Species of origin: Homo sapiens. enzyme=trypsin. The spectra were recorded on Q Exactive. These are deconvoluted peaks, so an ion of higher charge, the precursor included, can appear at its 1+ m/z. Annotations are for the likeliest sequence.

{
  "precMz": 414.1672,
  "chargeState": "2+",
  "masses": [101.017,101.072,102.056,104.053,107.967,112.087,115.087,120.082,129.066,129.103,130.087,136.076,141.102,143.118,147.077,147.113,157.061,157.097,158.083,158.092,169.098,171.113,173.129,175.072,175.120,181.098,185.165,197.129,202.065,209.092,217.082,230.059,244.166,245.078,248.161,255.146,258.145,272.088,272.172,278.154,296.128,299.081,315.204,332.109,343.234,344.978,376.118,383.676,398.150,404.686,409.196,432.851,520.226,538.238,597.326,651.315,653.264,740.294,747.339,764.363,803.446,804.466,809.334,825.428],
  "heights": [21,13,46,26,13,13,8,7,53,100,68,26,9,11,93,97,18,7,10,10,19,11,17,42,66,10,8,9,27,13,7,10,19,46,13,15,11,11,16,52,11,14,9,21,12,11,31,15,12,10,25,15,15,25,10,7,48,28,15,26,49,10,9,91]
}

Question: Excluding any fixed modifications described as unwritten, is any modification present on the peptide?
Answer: None.

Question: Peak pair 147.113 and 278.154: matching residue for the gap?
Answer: A gap of 131.041 fits methionine (M), residue mass 131.040.

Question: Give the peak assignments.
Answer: 147.113 [y1 +K], 278.154 [y2 +M], 409.196 [y3 +M], 538.238 [y4 +E], 653.264 [y5 +D], 740.294 [y6 +S], 175.072 [b2 +SS], 129.103 [y1-H2O], 130.087 [y1-NH3], 520.226 [y4-H2O], 157.061 [b2-H2O], 272.088 [b3-H2O], 147.077 [a2], 332.109 [int. SDE], 376.118 [int. DEM], 102.056 [E immonium], 104.053 [M immonium]

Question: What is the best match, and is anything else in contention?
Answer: SSDEMMK
Confidence: firm, 99%

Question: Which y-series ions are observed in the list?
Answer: y1, y2, y3, y4, y5 and y6.

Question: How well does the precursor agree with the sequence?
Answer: The deviation from the calculated m/z of 414.1673 is -0.3 ppm.